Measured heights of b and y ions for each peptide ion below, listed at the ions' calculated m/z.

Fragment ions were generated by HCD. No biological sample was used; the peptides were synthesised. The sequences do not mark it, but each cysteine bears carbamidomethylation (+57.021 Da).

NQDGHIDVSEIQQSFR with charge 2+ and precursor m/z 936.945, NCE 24
{175.119, 7%} <y1>
{243.109, 9%} <b2>
{322.187, 4%} <y2>
{358.136, 6%} <b3>
{409.219, 11%} <y3>
{415.157, 4%} <b4>
{537.278, 13%} <y4>
{552.216, 46%} <b5>
{665.300, 50%} <b6>
{665.337, 5%} <y5>
{729.870, 19%} <y12^2>
{758.381, 35%} <y13^2>
{778.421, 20%} <y6>
{780.327, 29%} <b7>
{815.895, 37%} <y14^2>
{879.396, 37%} <b8>
{879.924, 13%} <y15^2>
{907.463, 13%} <y7>
{966.428, 8%} <b9>
{994.495, 61%} <y8>
{1093.564, 28%} <y9>
{1095.470, 12%} <b10>
{1208.591, 100%} <y10>
{1321.675, 52%} <y11>
{1336.613, 8%} <b12>
{1458.734, 7%} <y12>
{1464.671, 5%} <b13>
{1515.755, 11%} <y13>
{1551.703, 2%} <b14>
{1630.782, 8%} <y14>
{1698.772, 3%} <b15>

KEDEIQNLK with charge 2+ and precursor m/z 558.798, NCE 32
{147.113, 41%} <y1>
{258.145, 12%} <b2>
{260.197, 17%} <y2>
{372.182, 6%} <b6^2>
{373.172, 16%} <b3>
{374.240, 29%} <y3>
{429.204, 5%} <b7^2>
{502.214, 10%} <b4>
{502.298, 25%} <y4>
{615.382, 20%} <y5>
{743.357, 20%} <b6>
{744.425, 28%} <y6>
{857.400, 31%} <b7>
{859.452, 92%} <y7>
{970.484, 25%} <b8>
{988.495, 100%} <y8>

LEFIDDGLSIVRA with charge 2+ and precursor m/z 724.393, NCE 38
{243.134, 100%} <b2>
{246.156, 8%} <y2>
{345.224, 7%} <y3>
{390.202, 18%} <b3>
{458.309, 6%} <y4>
{503.286, 1%} <b4>
{545.341, 20%} <y5>
{658.425, 5%} <y6>
{715.446, 55%} <y7>
{830.473, 30%} <y8>
{945.500, 64%} <y9>
{1058.584, 23%} <y10>
{1205.652, 20%} <y11>
{1334.695, 3%} <y12>

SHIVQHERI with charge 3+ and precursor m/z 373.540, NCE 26
{225.098, 100%} <b2>
{277.656, 21%} <y4^2>
{288.203, 13%} <y2>
{338.182, 30%} <b3>
{391.219, 39%} <y6^2>
{417.246, 41%} <y3>
{437.251, 20%} <b4>
{447.761, 64%} <y7^2>
{554.305, 61%} <y4>
{682.363, 43%} <y5>
{781.432, 20%} <y6>

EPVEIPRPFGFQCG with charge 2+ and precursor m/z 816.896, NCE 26
{227.103, 4%} <b2>
{236.070, 32%} <y2>
{326.171, 5%} <b3>
{364.129, 4%} <y3>
{455.214, 9%} <b4>
{533.250, 6%} <y9^2>
{568.298, 9%} <b5>
{654.314, 3%} <y11^2>
{752.374, 3%} <y13^2>
{812.340, 10%} <y7>
{821.452, 2%} <b7>
{968.441, 4%} <y8>
{1065.493, 100%} <y9>
{1178.578, 15%} <y10>
{1269.663, 5%} <b11>
{1307.620, 14%} <y11>
{1397.721, 7%} <b12>
{1406.688, 3%} <y12>

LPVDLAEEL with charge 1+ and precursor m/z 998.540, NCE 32
{132.102, 2%} <y1>
{211.144, 18%} <b2>
{261.145, 2%} <y2>
{310.213, 8%} <b3>
{390.187, 2%} <y3>
{425.239, 100%} <b4>
{461.224, 1%} <y4>
{538.324, 25%} <b5>
{574.308, 1%} <y5>
{609.361, 21%} <b6>
{689.335, 1%} <y6>
{738.403, 18%} <b7>
{867.446, 13%} <b8>
{885.456, 6%} <y8>

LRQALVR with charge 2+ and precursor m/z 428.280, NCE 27
{175.119, 100%} <y1>
{270.192, 11%} <b2>
{458.309, 15%} <y4>
{469.288, 10%} <b4>
{582.372, 40%} <b5>
{586.367, 58%} <y5>
{681.441, 68%} <b6>

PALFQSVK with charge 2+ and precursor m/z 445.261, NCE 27
{147.113, 73%} <y1>
{169.097, 69%} <b2>
{282.181, 41%} <b3>
{429.250, 19%} <b4>
{461.272, 23%} <y4>
{608.340, 29%} <y5>
{721.424, 96%} <y6>
{792.461, 100%} <y7>

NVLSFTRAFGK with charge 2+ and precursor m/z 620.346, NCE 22
{147.113, 12%} <y1>
{204.134, 23%} <y2>
{214.119, 75%} <b2>
{327.203, 36%} <b3>
{351.203, 12%} <y3>
{414.235, 8%} <b4>
{422.240, 2%} <y4>
{457.248, 4%} <y8^2>
{513.790, 85%} <y9^2>
{563.324, 19%} <y10^2>
{578.341, 9%} <y5>
{679.389, 17%} <y6>
{818.452, 4%} <b7>
{826.457, 26%} <y7>
{889.489, 9%} <b8>
{913.489, 95%} <y8>
{1026.573, 100%} <y9>
{1036.557, 23%} <b9>
{1093.579, 4%} <b10>

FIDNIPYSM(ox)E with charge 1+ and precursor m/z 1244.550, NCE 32
{261.160, 6%} <b2>
{295.096, 8%} <y2>
{376.187, 5%} <b3>
{382.128, 25%} <y3>
{490.230, 15%} <b4>
{545.191, 7%} <y4>
{603.314, 11%} <b5>
{642.244, 100%} <y5>
{755.328, 4%} <y6>